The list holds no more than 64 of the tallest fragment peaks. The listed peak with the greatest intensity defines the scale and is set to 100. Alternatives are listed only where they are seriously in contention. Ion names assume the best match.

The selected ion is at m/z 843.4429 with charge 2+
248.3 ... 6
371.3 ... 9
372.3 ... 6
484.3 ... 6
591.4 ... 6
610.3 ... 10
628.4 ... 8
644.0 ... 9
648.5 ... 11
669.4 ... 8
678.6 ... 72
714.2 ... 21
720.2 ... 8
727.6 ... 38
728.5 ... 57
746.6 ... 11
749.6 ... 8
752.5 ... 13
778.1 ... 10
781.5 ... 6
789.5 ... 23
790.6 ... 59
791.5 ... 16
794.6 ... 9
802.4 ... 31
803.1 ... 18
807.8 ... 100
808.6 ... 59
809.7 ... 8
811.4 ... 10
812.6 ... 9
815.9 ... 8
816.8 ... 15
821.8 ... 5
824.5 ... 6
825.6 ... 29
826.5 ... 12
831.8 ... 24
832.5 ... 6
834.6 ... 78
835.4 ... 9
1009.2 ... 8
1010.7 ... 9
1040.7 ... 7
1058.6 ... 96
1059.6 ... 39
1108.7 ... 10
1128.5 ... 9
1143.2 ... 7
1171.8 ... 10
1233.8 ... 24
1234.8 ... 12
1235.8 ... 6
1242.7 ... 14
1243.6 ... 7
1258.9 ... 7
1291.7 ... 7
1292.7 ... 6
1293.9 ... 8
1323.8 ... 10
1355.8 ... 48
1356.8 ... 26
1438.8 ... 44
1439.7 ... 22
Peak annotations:
mz,ion
248.3,y2
591.4,y5
610.3,b7-H2O
628.4,b7
669.4,y12-H2O++
678.6,y12++
714.2,y13++
720.2,y6
749.6,y14++
778.1,y15++
834.6,precursor-H2O++
1040.7,y9-H2O
1058.6,y9
1059.6,y9 iso1
1171.8,y10
1258.9,y11
1323.8,b13
1355.8,y12
1356.8,y12 iso1
1438.8,b14
1439.7,b14 iso1
Match: MGAAPSIPLKEEVDTK
ID confidence: 99%
Molecular formula: C73H124N18O25S
Monoisotopic mass: 1684.8706 Da
Precursor error: +0.4 ppm
Matched intensity: 42%
Bonds covered: 11 of 15
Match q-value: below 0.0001
Protein: Ribokinase (rbsK, A0ABT5URT5)
Location: 278-293
Species: Eubacterium limosum
Observed mass: 1684.871 Da
Order taken from the database: P8-K10, E12-V13, T15-K16

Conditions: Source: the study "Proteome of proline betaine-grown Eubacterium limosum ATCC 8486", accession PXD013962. Taxon: Eubacterium limosum. Recorded for this sample: strain: ATCC 8486; material: cells; medium: defined medium with 50 mM proline betaine; treatment: growth substrate proline betaine. Digestion: trypsin. Data were collected on Orbitrap Fusion. Low-resolution MS/MS; allow 0.5 m/z on fragment masses.